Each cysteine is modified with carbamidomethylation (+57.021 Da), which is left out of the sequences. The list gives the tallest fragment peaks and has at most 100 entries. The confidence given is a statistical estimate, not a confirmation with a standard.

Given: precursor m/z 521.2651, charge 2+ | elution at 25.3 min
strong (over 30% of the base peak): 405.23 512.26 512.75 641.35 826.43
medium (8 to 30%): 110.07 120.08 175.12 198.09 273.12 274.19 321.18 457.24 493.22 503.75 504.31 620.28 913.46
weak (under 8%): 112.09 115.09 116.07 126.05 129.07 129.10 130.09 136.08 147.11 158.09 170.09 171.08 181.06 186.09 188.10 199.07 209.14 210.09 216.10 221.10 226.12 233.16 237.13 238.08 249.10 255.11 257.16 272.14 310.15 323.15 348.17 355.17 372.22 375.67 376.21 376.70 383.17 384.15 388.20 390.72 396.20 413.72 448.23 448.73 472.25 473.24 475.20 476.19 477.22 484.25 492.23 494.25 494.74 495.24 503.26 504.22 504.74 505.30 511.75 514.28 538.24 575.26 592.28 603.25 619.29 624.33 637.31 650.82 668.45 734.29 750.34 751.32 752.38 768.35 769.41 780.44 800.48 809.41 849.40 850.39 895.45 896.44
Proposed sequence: QSGQHVMVR [very high]
Modified residues: none | Chemical formula: C42H72N16O13S | Cleavages seen: 8 of 8 | Source protein: Vesicle-fusing ATPase (Nsf, P46460) | Measured neutral mass: 1040.516 Da | Termini: one end was not made by the enzyme
Labelled peaks: 110.07 = imm(H), 112.09 = imm(R-17), 158.09 = y(1)-17, 175.12 = y(1), 186.09 = internal GQ, 188.10 = a(2), 198.09 = b(2)-18, 199.07 = b(2)-17, 209.14 = internal HV-28, 216.10 = b(2), 237.13 = internal HV, 255.11 = b(3)-18, 257.16 = y(2)-17, 273.12 = b(3), 274.19 = y(2), 310.15 = b(6)-18^2+, 321.18 = y(5)^2+, 323.15 = internal GQH, 375.67 = b(7)-18^2+, 376.70 = y(6)-17^2+, 383.17 = b(4)-18, 384.15 = b(4)-17, 388.20 = y(3)-17, 405.23 = y(3), 413.72 = y(7)^2+, 448.23 = y(8)-18^2+, 448.73 = y(8)-17^2+, 457.24 = y(8)^2+, 512.26 = p-18^2+, 512.75 = p-17^2+, 538.24 = b(5), 619.29 = b(6)-18, 620.28 = b(6)-17, 624.33 = y(5)-17, 637.31 = b(6), 641.35 = y(5), 750.34 = b(7)-18, 751.32 = b(7)-17, 752.38 = y(6)-17, 769.41 = y(6), 809.41 = y(7)-17, 826.43 = y(7), 849.40 = b(8)-18, 850.39 = b(8)-17, 895.45 = y(8)-18, 896.44 = y(8)-17, 913.46 = y(8)

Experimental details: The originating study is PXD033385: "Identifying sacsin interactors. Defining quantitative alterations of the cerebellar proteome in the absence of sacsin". Species listed for the study: Homo sapiens and Mus musculus. The sample: strain: C57BL/6; material: cerebellum; genotype: Sacs knockout; extract: whole tissue lysate (8 M urea); method: Orbitrap Exploris 480. Cleavage enzyme: trypsin. Frag. method: HCD.